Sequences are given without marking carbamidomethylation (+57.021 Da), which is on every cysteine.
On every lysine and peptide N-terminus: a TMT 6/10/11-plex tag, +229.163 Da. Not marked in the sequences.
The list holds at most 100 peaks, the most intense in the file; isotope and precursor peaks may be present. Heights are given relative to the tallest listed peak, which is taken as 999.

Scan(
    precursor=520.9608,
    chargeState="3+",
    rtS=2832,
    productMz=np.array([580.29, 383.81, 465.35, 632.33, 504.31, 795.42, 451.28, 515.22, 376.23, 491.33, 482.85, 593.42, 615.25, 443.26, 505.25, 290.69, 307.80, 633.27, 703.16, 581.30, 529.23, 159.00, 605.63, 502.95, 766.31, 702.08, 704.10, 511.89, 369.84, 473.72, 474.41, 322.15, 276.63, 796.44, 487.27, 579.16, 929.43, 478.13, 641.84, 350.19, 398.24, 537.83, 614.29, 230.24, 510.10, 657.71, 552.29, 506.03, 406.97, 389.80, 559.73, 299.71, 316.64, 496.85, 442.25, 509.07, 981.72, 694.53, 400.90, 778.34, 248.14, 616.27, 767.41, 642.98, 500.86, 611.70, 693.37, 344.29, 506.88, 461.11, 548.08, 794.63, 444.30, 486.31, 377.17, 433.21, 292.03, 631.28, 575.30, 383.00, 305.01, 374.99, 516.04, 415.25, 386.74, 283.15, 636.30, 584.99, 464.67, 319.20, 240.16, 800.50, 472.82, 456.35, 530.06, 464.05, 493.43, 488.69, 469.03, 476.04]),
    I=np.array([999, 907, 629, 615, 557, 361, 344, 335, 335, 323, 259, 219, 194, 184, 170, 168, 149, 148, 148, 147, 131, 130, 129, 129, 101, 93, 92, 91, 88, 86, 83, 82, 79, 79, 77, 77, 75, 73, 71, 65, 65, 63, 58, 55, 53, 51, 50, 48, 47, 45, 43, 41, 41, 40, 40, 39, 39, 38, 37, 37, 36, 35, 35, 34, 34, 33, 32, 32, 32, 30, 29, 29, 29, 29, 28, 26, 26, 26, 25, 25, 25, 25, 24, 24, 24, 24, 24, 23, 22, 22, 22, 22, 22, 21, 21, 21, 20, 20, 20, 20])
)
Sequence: NVHWYQQK - very high
Calculated mass: 1559.8614 Da
Cleavages seen: 6 of 7
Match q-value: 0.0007
Species: Homo sapiens
Residues the ladder does not order: N1-V2
Ions assigned: 159.00 -> imm W; 290.69 -> b3²⁺; 376.23 -> y1; 377.17 -> y1+i; 383.81 -> b4²⁺; 398.24 -> y4²⁺; 415.25 -> a2; 443.26 -> b2; 444.30 -> b2+i; 465.35 -> b5²⁺; 486.31 -> y2-H2O; 491.33 -> y5²⁺; 504.31 -> y2; 505.25 -> y2+i; 515.22 -> parent-H2O³⁺; 529.23 -> b6²⁺; 552.29 -> a3; 559.73 -> y6²⁺; 580.29 -> b3; 581.30 -> b3+i; 593.42 -> b7²⁺; 615.25 -> y3-NH3; 616.27 -> y3-NH3+i; 632.33 -> y3; 633.27 -> y3+i; 766.31 -> b4; 767.41 -> b4+i; 795.42 -> y4; 796.44 -> y4+i; 929.43 -> b5

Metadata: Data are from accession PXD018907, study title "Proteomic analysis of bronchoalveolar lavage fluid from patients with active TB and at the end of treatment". The biological material was derived from Homo sapiens. Recorded for this sample: material: bronchoalveolar lavage fluid supernatant; mixed groups: active TB pretreatment and end of treatment in one TMT set; extract: albumin and IgG depleted, C18 StageTip fractionated peptides; fraction: fraction 8. Enzymatic digestion was performed using trypsin. Instrument: Orbitrap Fusion Lumos, CID. Low-resolution MS/MS; allow 0.5 m/z on fragment masses.